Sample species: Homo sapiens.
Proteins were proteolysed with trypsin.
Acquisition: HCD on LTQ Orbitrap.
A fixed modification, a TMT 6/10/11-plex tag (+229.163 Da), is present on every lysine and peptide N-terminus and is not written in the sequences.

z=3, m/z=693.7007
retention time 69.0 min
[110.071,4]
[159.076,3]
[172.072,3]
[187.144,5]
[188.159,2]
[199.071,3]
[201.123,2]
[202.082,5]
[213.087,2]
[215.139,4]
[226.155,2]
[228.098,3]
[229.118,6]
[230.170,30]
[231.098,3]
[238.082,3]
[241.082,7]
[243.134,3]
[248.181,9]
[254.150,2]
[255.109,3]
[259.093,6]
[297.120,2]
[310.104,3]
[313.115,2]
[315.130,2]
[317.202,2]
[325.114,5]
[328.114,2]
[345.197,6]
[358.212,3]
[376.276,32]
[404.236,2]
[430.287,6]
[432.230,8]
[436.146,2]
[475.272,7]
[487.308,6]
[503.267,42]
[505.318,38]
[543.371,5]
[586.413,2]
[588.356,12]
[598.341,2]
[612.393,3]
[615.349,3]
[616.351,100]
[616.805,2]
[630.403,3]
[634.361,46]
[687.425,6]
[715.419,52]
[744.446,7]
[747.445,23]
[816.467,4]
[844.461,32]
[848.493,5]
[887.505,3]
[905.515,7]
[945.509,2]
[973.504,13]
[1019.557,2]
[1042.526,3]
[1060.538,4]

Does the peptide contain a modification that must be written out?
The answer is no.

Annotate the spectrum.
376.276 y1
505.318 y2
634.361 y3
747.445 y4
848.493 y5
905.515 y6
1019.557 y7
345.197 b1
432.230 b2
503.267 b3
616.351 b4
715.419 b5
844.461 b6
973.504 b7
1060.538 b8
487.308 y2-H2O
887.505 y6-H2O
598.341 b4-H2O
1042.526 b8-H2O
317.202 a1
404.236 a2
475.272 a3
588.356 a4
687.425 a5
816.467 a6
945.509 a7
159.076 int SA
172.072 int NG
187.144 int TL-CO
201.123 int VE-CO
202.082 int SN
215.139 int TL
229.118 int VE
231.098 int EE-CO
241.082 int EE-H2O
243.134 int LE
259.093 int EE
230.170 intact tag

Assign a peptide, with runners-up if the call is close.
DSALVEESNGTLEEK
Confidence: 99%